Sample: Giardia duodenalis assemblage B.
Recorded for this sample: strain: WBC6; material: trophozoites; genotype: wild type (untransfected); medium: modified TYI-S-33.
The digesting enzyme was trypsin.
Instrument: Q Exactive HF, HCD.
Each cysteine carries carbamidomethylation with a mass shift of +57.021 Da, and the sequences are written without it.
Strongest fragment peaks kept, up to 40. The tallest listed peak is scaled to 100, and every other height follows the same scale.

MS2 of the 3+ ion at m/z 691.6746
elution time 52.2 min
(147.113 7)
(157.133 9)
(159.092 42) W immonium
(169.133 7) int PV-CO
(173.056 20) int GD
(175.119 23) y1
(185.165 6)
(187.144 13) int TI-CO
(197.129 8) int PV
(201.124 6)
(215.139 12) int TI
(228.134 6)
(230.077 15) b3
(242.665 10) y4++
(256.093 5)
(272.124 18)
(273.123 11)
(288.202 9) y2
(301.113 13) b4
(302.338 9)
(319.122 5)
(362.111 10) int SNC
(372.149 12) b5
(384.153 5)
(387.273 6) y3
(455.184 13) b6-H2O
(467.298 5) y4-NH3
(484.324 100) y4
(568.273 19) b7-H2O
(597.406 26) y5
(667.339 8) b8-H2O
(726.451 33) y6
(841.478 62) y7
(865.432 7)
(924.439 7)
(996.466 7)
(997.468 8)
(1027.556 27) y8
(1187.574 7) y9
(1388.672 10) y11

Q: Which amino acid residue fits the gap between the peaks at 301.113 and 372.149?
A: The difference is 71.036, which corresponds to alanine (A), residue mass 71.037.

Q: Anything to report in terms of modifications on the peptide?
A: No, none.

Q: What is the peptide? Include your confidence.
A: GGDAATIVSNCWDELPVLR (99%)